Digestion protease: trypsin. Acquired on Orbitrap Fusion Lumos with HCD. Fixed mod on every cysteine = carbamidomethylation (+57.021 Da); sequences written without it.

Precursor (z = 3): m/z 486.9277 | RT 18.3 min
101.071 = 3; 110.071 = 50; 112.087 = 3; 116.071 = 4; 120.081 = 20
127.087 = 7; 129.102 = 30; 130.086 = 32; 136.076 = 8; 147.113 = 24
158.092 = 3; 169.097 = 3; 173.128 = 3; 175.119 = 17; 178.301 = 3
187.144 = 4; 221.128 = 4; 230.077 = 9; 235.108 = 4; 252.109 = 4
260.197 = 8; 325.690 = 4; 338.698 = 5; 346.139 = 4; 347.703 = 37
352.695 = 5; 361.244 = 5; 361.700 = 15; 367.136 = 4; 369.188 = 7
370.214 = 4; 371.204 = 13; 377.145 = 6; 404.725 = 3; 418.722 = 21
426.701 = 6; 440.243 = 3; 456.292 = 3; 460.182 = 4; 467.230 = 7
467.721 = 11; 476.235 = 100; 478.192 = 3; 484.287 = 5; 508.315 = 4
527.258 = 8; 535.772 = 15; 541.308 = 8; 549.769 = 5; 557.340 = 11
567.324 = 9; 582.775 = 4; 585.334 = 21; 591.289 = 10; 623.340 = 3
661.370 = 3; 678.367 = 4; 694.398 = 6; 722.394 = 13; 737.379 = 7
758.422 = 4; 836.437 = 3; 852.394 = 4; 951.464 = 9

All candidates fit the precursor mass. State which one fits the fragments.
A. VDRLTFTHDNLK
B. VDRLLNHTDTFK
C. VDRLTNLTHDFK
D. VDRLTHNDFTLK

Best fit: D
b and y ions that find a matching peak: 5 for A, 3 for B, 4 for C and 16 for D.

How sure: 0.99
Fragment matches:
* 147.113 = y1
* 260.197 = y2
* 361.244 = y3
* 508.315 = y4
* 623.340 = y5
* 737.379 = y6
* 371.204 = b3
* 484.287 = b4
* 585.334 = b5
* 722.394 = b6
* 361.700 = b6(2+)
* 836.437 = b7
* 418.722 = b7(2+)
* 951.464 = b8
* 476.235 = b8(2+)
* 549.769 = b9(2+)
* 129.102 = y1-18
* 130.086 = y1-17
* 567.324 = b5-18
* 352.695 = b6-18(2+)
* 467.230 = b8-18(2+)
* 467.721 = b8-17(2+)
* 591.289 = b10-18(2+)
* 456.292 = a4
* 557.340 = a5
* 694.398 = a6
* 230.077 = int. ND
* 252.109 = int. HN
* 367.136 = int. HND
* 377.145 = int. NDF
* 478.192 = int. NDFT
* 110.071 = Imm-H
* 112.087 = Imm-R-17
* 120.081 = Imm-F